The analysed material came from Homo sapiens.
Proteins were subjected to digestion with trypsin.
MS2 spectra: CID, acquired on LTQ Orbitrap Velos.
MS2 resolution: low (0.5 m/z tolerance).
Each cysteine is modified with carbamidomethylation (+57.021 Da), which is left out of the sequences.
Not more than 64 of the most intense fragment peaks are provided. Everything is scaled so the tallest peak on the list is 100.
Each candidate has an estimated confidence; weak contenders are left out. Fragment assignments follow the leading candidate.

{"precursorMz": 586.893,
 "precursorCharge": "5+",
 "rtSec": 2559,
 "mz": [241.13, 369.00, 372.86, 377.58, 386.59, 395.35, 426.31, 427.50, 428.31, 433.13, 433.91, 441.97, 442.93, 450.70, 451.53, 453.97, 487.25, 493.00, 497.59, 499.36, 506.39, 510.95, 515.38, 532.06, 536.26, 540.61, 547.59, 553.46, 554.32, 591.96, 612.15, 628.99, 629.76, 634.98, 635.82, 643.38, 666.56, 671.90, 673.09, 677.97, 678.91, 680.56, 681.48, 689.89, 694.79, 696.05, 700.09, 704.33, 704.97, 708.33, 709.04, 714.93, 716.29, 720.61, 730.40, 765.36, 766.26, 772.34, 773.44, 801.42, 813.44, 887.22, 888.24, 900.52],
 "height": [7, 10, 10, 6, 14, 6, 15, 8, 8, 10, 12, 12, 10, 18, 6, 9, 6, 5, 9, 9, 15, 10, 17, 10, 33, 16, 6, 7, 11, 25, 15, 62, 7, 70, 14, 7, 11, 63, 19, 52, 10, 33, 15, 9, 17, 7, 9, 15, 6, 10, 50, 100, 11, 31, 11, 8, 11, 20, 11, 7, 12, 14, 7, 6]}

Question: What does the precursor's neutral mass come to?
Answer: 2929.429 Da = 5 × (m/z − 1.00728).

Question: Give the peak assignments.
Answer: y3 at 426.31; b4 at 428.31; b8++ at 450.70; y13+++ at 510.95; b9++ at 515.38; y4-H2O at 536.26; y4 at 554.32; y16+++ at 591.96; y17+++ at 634.98; b6 at 643.38; y18+++ at 677.97; y11++ at 680.56; y19+++ at 720.61; y13++ at 765.36; b7 at 772.34; b7 M+1 at 773.44; y16++ or y23+++ at 887.22; b8 at 900.52

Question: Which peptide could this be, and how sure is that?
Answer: VGDRNTEQEEGGEAVHEVEVVIKHNR
ID confidence: 99%